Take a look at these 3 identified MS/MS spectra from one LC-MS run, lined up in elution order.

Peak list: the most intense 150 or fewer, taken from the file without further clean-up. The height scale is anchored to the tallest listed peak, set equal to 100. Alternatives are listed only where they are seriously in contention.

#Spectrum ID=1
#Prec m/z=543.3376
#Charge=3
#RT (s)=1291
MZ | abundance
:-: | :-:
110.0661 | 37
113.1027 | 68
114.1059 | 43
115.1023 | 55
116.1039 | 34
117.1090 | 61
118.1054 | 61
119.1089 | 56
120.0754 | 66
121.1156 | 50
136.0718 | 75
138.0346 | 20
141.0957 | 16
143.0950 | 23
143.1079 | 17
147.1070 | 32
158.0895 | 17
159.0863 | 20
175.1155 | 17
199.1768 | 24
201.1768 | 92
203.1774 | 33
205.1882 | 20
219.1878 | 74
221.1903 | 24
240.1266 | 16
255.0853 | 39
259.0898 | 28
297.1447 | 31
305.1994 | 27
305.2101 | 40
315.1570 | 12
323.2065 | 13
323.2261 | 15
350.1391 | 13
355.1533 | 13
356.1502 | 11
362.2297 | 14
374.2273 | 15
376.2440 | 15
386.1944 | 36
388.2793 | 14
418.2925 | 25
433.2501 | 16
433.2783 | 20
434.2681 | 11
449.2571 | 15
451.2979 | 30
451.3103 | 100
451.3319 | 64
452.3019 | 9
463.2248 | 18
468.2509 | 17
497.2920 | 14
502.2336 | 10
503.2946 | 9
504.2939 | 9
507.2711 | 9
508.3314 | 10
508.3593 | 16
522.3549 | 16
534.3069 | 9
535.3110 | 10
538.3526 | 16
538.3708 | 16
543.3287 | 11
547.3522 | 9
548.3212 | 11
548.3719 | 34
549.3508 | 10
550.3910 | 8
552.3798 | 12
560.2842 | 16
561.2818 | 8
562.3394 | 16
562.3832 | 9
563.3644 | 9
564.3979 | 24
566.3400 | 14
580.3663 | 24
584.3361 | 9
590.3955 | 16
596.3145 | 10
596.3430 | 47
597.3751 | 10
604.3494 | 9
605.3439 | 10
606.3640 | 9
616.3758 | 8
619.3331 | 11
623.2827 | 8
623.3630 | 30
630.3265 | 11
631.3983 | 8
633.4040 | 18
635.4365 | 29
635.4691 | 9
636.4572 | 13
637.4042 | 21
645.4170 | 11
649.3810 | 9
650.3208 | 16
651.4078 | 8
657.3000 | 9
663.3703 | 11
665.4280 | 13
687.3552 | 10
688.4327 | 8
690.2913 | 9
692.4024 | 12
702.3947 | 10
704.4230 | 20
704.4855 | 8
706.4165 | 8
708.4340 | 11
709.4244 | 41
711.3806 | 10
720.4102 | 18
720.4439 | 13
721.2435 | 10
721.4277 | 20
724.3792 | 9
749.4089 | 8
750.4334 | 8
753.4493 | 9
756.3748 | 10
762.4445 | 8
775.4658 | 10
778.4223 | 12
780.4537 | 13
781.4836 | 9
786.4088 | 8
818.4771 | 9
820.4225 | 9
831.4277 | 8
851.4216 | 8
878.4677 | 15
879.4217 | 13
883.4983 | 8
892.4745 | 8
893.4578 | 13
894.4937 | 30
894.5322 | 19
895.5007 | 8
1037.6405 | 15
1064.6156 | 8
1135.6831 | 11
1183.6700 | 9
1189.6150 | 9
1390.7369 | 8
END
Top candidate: [+304.2054]-QYLANVALK[+304.2054]
ID confidence: near certain
Mods: an iTRAQ 8-plex tag on the N-terminus and an iTRAQ 8-plex tag on K9 | Precursor mass error: -0.5 ppm | Intensity explained: 28% | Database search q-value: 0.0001 | Stretches of unproven order: none
Peak assignments: 451.3103: y1, 113.1027: reporter ion, 118.1054: reporter ion, 117.1090: reporter ion, 119.1089: reporter ion, 115.1023: reporter ion, 121.1156: reporter ion, 596.3430: b2, 114.1059: reporter ion, 709.4244: b3, 305.2101: intact tag, 116.1039: reporter ion, 894.4937: b5, 635.4365: y3, 564.3979: y2, 433.2783: b1, 780.4537: b4, 692.4024: b3-NH3, 508.3314: y7-NH3++, 895.5007: b5 iso1, 1064.6156: b7, 762.4445: b4-H2O

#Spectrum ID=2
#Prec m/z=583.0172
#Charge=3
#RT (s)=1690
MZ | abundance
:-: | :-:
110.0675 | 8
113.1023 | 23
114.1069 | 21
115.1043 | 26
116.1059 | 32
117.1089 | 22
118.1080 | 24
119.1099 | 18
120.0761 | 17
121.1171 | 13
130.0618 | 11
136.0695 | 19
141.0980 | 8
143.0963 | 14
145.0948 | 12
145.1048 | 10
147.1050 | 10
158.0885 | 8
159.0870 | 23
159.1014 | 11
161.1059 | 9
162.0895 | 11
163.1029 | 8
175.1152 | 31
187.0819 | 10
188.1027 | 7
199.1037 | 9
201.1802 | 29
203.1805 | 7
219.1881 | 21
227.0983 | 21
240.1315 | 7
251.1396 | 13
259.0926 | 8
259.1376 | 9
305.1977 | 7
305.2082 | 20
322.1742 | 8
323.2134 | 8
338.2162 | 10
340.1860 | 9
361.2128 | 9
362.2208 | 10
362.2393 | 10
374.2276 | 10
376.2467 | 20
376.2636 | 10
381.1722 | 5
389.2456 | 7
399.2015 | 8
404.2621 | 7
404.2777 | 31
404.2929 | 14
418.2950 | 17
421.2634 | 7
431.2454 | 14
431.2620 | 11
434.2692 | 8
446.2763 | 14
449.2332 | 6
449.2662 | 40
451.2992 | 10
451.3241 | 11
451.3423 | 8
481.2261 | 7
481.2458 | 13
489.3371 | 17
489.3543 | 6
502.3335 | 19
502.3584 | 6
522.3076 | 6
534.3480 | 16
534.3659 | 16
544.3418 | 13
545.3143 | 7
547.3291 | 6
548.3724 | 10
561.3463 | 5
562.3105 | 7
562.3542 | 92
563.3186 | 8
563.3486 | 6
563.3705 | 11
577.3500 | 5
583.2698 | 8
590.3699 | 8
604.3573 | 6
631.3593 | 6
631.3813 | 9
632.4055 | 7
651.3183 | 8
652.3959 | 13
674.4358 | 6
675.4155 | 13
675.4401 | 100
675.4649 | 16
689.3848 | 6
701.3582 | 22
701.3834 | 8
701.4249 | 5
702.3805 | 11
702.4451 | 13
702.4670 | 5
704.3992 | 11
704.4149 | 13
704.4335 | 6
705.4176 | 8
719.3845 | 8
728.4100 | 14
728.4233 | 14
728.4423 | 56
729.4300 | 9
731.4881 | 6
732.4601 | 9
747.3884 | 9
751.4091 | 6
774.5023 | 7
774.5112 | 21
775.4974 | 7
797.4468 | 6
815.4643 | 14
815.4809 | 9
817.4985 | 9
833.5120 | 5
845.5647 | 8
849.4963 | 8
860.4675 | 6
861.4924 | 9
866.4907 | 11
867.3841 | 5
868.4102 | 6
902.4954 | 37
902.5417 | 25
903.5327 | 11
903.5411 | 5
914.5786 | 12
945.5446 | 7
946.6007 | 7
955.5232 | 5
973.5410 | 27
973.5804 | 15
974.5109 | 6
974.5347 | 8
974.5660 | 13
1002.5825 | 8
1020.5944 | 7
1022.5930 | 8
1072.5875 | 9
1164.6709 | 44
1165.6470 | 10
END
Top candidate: [+304.2054]-GSILVASSPEILTR
ID confidence: near certain
Mods: an iTRAQ 8-plex tag on the N-terminus | Precursor mass error: +5.9 ppm | Intensity explained: 34% | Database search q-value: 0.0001 | Stretches of unproven order: L12-R14
Peak assignments: 675.4401: b4, 562.3542: b3, 449.2662: b2, 902.4954: y8, 116.1059: reporter ion, 973.5410: y9, 115.1043: reporter ion, 118.1080: reporter ion, 113.1023: reporter ion, 117.1089: reporter ion, 114.1069: reporter ion, 774.5112: b5, 502.3335: y4, 119.1099: reporter ion, 534.3480: a3, 728.4233: y6, 815.4643: y7, 544.3418: b3-H2O, 121.1171: reporter ion, 914.5786: b7-H2O, 431.2620: b2-H2O, 362.2393: b1, 631.3813: y5, 259.1376: y2-NH3, 1072.5875: y10, 340.1860: internal PEI, 729.4300: y6 iso1, 389.2456: y3, 797.4468: y7-H2O, 955.5232: y9-H2O, 577.3500: parent-NH3+++

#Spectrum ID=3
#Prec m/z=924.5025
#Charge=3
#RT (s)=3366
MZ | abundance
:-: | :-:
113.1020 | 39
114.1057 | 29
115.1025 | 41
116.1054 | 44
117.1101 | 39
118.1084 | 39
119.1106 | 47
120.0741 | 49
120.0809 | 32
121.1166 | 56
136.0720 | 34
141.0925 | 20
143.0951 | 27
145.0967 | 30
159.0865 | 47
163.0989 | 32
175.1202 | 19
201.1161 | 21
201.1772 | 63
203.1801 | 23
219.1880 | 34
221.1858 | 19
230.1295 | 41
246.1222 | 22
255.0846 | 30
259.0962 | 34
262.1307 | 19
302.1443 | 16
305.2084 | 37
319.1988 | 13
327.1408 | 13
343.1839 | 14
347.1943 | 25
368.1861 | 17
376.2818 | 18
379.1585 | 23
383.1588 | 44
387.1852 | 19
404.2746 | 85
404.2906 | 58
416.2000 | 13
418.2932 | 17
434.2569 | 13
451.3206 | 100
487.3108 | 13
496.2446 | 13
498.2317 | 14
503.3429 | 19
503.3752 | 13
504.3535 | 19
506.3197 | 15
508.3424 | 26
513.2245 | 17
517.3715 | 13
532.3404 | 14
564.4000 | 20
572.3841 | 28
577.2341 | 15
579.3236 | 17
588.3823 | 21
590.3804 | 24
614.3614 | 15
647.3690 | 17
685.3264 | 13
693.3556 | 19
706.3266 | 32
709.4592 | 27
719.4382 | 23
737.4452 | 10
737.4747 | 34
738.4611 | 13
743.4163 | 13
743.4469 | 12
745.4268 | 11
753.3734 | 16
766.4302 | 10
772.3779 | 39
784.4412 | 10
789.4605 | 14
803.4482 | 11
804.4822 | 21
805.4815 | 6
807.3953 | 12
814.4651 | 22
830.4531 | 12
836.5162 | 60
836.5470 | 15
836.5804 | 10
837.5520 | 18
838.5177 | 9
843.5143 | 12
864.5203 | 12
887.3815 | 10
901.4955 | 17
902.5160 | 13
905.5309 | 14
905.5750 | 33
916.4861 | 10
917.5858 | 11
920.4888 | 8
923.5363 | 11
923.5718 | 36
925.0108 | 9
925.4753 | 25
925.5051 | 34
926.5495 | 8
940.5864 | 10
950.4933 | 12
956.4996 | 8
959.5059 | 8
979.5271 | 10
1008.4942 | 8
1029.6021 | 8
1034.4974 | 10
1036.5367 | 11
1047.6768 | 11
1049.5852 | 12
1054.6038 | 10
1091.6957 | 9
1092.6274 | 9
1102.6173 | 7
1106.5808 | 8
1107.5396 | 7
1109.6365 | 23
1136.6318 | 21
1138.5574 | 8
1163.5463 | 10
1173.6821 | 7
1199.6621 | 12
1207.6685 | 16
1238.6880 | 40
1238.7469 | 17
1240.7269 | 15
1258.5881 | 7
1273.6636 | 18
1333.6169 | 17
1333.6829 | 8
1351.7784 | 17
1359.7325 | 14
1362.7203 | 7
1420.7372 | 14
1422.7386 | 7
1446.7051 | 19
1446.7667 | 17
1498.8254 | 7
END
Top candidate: [+304.2054]-VVSFVSWELFDEQSAEYK[+304.2054]
ID confidence: near certain
Mods: an iTRAQ 8-plex tag on the N-terminus and an iTRAQ 8-plex tag on K18 | Precursor mass error: +19.5 ppm | Intensity explained: 28% | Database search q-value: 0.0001 | Stretches of unproven order: S6-W7, D11-Q13, E16-Y17
Peak assignments: 451.3206: y1, 404.2746: b1, 836.5162: b5, 121.1166: reporter ion, 119.1106: reporter ion, 116.1054: reporter ion, 115.1025: reporter ion, 1238.6880: b8, 117.1101: reporter ion, 118.1084: reporter ion, 113.1020: reporter ion, 114.1057: reporter ion, 709.4592: a4, 590.3804: b3, 719.4382: b4-H2O, 1109.6365: b7, 814.4651: y4, 503.3429: b2, 376.2818: a1, 1351.7784: b9, 901.4955: y5, 905.5309: b6-H2O, 743.4163: y3, 737.4452: b4, 1498.8254: b10

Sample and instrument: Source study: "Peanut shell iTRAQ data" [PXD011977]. Organism of origin: Arachis hypogaea. Recorded for this sample: run type: fraction series; material: shell; extract: high-pH reversed-phase peptide fraction; itraq channels: mixed treatment conditions. Cleavage enzyme: trypsin. Spectra from TripleTOF 5600.